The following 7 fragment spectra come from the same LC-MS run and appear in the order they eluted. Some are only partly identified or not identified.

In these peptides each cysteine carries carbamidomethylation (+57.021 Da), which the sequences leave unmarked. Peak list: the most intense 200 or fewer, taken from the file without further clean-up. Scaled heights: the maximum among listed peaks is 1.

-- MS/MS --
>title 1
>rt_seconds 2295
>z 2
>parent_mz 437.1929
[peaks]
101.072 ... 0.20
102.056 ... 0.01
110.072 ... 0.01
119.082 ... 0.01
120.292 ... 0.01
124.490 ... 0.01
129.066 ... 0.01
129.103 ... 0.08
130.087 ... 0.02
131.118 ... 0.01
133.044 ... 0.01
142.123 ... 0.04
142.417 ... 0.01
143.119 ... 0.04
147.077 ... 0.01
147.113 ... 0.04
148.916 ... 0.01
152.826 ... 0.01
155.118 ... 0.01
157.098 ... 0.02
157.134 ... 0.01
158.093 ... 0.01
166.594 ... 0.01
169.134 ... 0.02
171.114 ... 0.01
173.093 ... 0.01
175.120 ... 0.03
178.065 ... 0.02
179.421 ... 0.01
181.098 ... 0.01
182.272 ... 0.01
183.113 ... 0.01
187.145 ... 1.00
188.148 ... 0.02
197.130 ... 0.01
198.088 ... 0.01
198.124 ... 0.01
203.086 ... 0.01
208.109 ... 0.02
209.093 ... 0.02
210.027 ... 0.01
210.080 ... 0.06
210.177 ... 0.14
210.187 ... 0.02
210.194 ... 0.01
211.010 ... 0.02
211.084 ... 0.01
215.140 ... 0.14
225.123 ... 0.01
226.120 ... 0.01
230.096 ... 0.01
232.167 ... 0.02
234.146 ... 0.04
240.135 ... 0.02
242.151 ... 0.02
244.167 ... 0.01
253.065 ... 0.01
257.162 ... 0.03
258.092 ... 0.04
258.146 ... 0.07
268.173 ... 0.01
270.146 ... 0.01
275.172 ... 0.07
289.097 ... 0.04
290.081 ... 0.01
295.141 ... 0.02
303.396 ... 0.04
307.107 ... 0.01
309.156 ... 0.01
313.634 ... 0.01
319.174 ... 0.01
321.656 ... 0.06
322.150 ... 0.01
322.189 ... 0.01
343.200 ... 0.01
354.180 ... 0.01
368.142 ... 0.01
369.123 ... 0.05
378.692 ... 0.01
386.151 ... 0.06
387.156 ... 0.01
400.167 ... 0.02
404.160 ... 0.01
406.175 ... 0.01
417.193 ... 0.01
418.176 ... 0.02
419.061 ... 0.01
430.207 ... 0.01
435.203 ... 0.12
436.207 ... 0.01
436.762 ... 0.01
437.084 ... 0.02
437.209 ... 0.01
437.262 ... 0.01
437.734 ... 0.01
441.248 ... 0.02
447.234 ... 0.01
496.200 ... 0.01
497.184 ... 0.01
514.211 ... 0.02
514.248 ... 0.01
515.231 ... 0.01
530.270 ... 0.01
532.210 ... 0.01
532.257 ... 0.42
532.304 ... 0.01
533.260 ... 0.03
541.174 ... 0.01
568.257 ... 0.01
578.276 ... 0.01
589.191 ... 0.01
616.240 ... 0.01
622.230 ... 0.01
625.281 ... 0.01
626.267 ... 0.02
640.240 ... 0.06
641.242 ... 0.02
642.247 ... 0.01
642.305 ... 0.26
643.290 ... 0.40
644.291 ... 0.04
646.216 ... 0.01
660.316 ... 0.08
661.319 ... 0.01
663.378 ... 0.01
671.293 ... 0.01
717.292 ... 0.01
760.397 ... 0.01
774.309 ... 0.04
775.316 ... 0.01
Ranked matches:
- VGTGGMDSK + a sodium ion in place of a proton (+21.982 Da) (site open)	uncertain
Peak identities: 129.103 a_2+, 130.087 y_1-NH3+, 147.113 y_1+, 157.098 b_2+, 234.146 y_2+, 240.135 b_3-H2O+, 258.146 b_3+, 354.180 b_5-H2O+, 616.240 y_6+, 622.230 b_7-H2O+, 640.240 b_7+, 641.242 b_7+ 13C, 642.247 b_7+ 13C2, 717.292 y_7+, 774.309 y_8+, 775.316 y_8+ 13C

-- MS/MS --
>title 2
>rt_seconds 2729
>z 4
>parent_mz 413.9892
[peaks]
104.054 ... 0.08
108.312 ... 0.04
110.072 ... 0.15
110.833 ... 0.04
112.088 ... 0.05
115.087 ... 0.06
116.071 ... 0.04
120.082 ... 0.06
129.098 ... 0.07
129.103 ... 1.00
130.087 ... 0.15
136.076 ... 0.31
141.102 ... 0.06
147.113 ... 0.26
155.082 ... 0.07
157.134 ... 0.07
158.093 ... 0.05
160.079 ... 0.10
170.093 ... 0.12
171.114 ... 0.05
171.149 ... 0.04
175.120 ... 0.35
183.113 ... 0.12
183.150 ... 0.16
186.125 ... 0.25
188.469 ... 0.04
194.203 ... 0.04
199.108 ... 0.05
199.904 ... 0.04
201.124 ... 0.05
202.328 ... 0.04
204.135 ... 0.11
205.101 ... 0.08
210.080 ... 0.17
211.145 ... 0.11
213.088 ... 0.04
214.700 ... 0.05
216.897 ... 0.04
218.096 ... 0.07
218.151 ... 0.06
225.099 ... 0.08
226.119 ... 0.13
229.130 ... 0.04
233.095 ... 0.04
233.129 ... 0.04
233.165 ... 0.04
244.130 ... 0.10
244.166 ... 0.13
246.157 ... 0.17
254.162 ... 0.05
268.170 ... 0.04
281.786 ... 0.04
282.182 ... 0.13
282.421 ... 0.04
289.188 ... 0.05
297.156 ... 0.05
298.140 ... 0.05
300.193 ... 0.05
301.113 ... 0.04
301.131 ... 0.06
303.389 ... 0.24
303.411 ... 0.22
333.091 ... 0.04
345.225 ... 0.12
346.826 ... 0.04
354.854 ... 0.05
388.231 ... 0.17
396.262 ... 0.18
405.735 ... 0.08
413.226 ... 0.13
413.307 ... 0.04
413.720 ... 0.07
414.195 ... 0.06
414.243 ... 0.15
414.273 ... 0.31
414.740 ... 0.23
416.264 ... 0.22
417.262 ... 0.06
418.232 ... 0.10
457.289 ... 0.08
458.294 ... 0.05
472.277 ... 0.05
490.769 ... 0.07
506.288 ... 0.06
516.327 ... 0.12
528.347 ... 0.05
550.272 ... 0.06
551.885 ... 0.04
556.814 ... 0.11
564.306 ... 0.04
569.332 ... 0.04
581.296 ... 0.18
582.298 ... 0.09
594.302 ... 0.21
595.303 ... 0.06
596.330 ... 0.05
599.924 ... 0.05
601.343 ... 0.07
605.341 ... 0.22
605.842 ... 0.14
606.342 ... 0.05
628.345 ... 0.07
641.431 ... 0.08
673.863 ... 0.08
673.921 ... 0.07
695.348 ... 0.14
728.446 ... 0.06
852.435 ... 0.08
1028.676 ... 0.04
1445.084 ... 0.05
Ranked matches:
- KADKPTVRQPDAVAR isolated at M+1	secure
Modified residues: none; Chemical formula: C70H122N24O22
Peak identities: 112.088 immonium R-NH3, 158.093 y_1-NH3+, 175.120 y_1+, 183.113 b_2-NH3+, 229.130 y_2-NH3+, 246.157 y_2+, 297.156 b_3-H2O+, 298.140 b_3-NH3+, 345.225 y_3+, 416.264 y_4+, 506.288 y_9++, 556.814 y_10++, 596.330 y_11-H2O++, 605.341 y_11++, 605.842 y_11++ 13C, 606.342 y_11++ 13C2, 628.345 y_6+

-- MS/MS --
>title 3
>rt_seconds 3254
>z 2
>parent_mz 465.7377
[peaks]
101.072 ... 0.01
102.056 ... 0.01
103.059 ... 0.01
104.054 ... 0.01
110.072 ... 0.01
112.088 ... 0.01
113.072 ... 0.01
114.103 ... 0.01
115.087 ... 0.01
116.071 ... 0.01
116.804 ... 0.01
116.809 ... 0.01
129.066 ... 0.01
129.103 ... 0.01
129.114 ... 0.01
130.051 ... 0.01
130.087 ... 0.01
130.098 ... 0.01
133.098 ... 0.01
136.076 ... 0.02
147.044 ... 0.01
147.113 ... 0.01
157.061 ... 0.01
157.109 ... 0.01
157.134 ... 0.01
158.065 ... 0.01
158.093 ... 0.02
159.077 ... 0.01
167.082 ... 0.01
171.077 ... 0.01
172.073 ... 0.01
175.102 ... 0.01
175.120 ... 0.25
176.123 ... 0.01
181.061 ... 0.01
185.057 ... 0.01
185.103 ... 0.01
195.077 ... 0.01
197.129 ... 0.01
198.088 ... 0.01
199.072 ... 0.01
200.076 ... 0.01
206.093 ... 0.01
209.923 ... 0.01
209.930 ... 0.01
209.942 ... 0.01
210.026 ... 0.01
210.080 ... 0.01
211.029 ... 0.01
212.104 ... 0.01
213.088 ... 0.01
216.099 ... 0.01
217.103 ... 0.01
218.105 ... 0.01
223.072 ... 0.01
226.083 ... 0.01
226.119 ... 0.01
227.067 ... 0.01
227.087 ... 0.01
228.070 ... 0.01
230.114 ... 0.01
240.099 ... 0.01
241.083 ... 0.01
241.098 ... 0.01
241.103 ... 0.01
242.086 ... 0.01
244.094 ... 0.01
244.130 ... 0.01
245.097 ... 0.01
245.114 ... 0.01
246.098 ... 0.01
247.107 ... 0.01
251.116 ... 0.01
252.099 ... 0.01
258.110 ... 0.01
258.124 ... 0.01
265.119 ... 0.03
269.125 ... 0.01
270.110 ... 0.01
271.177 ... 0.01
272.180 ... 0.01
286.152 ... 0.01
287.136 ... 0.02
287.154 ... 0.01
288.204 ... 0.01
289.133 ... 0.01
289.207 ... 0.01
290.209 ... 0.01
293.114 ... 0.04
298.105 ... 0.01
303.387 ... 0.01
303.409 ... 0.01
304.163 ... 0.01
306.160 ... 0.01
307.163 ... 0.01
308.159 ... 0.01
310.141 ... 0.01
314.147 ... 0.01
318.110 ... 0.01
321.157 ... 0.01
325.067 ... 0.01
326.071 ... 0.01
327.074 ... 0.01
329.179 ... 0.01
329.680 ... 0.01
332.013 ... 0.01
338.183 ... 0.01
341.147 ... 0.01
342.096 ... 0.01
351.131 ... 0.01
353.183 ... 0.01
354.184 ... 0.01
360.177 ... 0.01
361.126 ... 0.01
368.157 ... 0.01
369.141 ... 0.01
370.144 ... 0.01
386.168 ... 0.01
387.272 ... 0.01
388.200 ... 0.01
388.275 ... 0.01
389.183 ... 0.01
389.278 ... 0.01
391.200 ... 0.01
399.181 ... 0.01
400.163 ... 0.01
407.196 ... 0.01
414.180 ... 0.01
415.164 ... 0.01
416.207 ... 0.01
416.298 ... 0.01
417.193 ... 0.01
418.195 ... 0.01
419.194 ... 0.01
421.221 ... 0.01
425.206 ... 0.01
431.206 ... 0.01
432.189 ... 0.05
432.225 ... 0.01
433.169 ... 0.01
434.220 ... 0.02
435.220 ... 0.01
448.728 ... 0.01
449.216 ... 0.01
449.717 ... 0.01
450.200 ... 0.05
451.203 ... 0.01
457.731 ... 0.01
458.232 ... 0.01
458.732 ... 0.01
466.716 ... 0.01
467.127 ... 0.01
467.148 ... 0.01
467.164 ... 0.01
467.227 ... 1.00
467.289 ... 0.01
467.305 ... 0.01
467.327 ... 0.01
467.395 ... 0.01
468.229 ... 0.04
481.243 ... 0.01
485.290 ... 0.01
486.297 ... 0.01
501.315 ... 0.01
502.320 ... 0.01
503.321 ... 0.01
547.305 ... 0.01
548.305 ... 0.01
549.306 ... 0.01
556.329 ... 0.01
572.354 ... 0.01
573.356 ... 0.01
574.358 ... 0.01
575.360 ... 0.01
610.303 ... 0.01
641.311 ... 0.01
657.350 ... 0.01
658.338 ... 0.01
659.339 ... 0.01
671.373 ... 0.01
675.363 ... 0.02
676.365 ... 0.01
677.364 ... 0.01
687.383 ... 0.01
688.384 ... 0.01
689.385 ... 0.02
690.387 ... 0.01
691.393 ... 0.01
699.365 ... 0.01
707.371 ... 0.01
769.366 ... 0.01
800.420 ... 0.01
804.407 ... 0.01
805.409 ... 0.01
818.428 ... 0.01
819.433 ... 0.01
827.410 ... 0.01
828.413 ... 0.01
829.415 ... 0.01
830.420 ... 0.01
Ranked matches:
- NEDANVLR	secure
Modified residues: none; Chemical formula: C37H63N13O15
Peak identities: 102.056 immonium E, 103.059 immonium E 13C, 112.088 immonium R-NH3, 129.114 immonium R, 157.109 y_1-H2O+, 158.093 y_1-NH3+, 175.120 y_1+, 176.123 y_1+ 13C, 216.099 a_2+, 217.103 a_2+ 13C, 218.105 a_2+ 13C2, 226.083 b_2-H2O+, 227.067 b_2-NH3+, 227.087 b_2-H2O+ 13C, 244.094 b_2+, 245.097 b_2+ 13C, 271.177 y_2-NH3+, 288.204 y_2+, 289.207 y_2+ 13C, 290.209 y_2+ 13C2, 342.096 b_3-NH3+, 387.272 y_3+, 501.315 y_4+, 572.354 y_5+, 687.383 y_6+

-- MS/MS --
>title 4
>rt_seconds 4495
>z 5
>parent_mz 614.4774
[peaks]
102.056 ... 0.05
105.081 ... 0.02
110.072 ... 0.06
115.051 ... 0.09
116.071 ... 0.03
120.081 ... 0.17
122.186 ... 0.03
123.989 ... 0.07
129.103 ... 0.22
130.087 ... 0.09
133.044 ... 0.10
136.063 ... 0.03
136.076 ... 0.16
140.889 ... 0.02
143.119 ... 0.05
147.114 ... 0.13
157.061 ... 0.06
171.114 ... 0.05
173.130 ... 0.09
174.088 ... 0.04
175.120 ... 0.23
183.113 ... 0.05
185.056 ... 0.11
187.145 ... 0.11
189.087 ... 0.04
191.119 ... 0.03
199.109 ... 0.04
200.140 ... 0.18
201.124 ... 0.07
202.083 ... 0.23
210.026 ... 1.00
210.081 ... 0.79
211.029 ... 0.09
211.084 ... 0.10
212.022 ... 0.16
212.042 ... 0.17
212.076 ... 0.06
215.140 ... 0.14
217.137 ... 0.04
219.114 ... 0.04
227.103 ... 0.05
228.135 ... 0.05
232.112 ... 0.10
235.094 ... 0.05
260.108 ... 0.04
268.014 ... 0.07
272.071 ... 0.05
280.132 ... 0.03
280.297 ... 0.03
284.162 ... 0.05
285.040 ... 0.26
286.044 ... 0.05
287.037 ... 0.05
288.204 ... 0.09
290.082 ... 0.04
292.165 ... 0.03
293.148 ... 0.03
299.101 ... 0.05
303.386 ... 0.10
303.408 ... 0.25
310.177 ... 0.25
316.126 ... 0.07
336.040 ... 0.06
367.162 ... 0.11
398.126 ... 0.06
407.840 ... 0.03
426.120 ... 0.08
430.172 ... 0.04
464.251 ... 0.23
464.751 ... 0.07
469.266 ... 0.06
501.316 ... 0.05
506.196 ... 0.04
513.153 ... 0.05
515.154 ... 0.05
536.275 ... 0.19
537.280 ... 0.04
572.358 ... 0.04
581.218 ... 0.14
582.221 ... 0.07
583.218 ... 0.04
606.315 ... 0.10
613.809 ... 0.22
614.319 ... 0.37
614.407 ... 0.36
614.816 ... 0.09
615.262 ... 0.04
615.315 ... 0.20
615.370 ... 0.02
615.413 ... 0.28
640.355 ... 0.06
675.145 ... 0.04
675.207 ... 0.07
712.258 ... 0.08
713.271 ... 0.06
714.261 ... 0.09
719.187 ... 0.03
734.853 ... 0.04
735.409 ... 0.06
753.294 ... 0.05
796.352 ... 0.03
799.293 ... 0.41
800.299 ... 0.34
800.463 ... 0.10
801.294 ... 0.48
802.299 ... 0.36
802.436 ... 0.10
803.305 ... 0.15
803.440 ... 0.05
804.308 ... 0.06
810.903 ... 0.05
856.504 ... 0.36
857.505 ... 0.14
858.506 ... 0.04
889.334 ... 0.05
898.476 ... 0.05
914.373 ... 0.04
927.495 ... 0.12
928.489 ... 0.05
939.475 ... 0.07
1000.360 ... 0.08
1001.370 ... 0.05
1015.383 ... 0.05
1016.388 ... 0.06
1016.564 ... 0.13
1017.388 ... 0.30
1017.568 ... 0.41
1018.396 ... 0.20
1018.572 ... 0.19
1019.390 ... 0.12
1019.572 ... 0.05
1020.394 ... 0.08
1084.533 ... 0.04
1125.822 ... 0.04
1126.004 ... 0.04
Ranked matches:
- SNNLECVTVCHM(+15.99)HTEGPGEYAKPEYK isolated at M+2	probable
Modified residues: oxidation on M12; Chemical formula: C129H196N36O45S3
Peak identities: 102.056 immonium E, 110.072 immonium H, 129.103 y_1-H2O+, 130.087 y_1-NH3+, 133.044 immonium C(cam), 136.076 immonium Y, 147.114 y_1+, 174.088 a_2+, 185.056 b_2-NH3+, 202.083 b_2+, 292.165 y_2-H2O+, 293.148 y_2-NH3+, 299.101 b_3-NH3+, 310.177 y_2+, 316.126 b_3+, 536.275 y_4+, 537.280 y_4+ 13C, 734.853 y_13++, 735.409 y_6+, 898.476 y_7+, 1084.533 y_9+

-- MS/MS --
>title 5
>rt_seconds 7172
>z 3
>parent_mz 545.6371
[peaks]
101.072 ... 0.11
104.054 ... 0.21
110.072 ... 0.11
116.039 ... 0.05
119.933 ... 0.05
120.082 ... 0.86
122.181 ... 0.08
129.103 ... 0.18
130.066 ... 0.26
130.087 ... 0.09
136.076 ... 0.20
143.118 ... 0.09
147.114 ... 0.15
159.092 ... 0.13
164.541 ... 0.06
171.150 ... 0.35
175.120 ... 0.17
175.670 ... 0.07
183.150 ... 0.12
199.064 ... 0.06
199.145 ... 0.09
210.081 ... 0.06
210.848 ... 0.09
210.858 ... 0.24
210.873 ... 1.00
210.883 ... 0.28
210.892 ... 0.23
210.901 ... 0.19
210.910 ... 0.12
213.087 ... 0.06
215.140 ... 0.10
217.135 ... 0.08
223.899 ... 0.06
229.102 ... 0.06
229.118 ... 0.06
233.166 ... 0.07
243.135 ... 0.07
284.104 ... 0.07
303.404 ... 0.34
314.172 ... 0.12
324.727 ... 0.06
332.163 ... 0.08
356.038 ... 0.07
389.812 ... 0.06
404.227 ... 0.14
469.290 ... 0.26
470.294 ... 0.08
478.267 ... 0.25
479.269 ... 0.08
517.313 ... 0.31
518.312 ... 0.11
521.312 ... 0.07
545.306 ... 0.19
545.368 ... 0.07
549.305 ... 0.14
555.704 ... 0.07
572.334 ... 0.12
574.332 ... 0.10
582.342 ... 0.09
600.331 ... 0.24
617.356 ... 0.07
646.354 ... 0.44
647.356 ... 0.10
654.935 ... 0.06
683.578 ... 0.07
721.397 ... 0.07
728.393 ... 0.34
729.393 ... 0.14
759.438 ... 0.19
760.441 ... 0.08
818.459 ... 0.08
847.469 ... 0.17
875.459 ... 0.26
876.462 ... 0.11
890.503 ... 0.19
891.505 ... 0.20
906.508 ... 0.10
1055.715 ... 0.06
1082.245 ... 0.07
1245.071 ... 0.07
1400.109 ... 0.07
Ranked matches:
- RQLAMQFLELTQR isolated at M+1	secure
Modified residues: none; Chemical formula: C71H120N22O20S
Peak identities: 101.072 immonium Q, 104.054 immonium M, 120.082 immonium F, 175.120 y_1+, 404.227 y_3+, 469.290 b_4+, 470.294 b_4+ 13C, 517.313 y_4+, 518.312 y_4+ 13C, 545.306 prec+++, 572.334 a_5+, 600.331 b_5+, 646.354 y_5+, 647.356 y_5+ 13C, 728.393 b_6+, 729.393 b_6+ 13C, 759.438 y_6+, 760.441 y_6+ 13C, 847.469 a_7+, 875.459 b_7+, 876.462 b_7+ 13C, 906.508 y_7+

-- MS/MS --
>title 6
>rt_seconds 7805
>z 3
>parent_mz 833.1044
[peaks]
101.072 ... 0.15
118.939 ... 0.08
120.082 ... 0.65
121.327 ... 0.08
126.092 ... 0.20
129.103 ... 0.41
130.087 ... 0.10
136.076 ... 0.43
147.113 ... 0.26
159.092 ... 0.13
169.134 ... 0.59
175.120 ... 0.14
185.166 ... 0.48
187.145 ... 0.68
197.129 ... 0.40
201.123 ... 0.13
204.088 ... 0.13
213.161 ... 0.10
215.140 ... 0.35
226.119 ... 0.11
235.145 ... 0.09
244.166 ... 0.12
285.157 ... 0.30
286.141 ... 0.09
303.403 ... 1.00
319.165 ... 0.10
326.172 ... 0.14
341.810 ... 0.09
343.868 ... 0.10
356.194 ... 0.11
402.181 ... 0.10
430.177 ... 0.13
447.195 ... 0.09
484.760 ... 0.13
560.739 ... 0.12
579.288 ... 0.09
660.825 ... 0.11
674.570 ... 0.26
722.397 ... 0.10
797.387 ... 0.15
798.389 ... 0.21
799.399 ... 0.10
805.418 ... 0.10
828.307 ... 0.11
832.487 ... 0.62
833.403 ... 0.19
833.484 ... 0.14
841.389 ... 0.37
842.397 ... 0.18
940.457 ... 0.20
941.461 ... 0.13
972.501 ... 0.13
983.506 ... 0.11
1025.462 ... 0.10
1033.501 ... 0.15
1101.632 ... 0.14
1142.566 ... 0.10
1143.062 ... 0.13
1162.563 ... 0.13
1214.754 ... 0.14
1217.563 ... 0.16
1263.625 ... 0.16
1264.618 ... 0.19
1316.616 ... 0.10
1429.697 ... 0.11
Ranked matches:
- VIPVETDANKLVNYVCGSNYLK isolated at M+1	probable
Modified residues: only the fixed ones; Chemical formula: C111H178N28O35S
Peak identities: 129.103 y_1-H2O+, 130.087 y_1-NH3+, 136.076 immonium Y, 147.113 y_1+, 185.166 a_2+, 213.161 b_2+, 326.172 internal-PVE, 841.389 y_7+, 842.397 y_7+ 13C, 940.457 y_8+, 941.461 y_8+ 13C, 1142.566 y_20++, 1143.062 y_20++ 13C, 1217.563 y_10+, 1316.616 y_11+, 1429.697 y_12+

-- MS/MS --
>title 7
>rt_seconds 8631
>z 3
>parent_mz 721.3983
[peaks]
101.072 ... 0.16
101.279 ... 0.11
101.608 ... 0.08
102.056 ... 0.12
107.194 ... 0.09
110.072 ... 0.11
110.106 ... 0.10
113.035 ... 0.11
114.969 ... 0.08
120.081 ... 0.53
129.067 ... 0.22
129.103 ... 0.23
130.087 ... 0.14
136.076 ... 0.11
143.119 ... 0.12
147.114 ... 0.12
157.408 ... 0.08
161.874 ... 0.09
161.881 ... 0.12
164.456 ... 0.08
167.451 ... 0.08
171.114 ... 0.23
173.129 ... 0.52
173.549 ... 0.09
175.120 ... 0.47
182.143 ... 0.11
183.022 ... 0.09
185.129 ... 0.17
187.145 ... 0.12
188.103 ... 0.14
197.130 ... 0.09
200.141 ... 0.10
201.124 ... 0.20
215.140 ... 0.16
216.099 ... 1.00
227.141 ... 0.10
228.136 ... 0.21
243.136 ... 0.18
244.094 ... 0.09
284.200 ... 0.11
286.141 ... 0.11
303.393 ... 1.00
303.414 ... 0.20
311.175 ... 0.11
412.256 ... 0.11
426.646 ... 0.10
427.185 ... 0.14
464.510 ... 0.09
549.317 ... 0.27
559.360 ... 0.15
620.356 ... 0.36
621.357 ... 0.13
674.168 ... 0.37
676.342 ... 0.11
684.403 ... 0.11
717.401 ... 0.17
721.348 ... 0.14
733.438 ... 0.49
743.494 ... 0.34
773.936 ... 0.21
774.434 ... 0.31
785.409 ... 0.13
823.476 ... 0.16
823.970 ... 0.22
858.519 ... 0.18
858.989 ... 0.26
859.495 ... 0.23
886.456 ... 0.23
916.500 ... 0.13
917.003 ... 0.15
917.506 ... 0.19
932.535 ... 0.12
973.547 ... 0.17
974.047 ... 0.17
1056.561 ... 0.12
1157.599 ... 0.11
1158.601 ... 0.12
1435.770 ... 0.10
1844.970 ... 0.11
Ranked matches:
- TNLDAVIEFAIDDSLLVRR isolated at M+2	secure
Modified residues: none; Chemical formula: C95H158N26O31
Peak identities: 102.056 immonium E, 120.081 immonium F, 175.120 y_1+, 188.103 a_2+, 216.099 b_2+, 284.200 internal-AVI, 286.141 internal-DAV, 311.175 b_3-H2O+, 427.185 b_4-NH3+, 717.401 y_12++, 743.494 y_6+, 773.936 y_13++, 774.434 y_13++ 13C, 823.476 y_14++, 858.519 y_7+, 858.989 y_15++, 859.495 y_15++ 13C, 916.500 y_16++, 917.003 y_16++ 13C, 917.506 y_16++ 13C2, 973.547 y_8+

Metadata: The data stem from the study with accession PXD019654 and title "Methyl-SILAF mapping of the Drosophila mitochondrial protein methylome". Sample source (organism): Drosophila melanogaster. The enzyme used for digestion was trypsin. Fragmentation | HCD.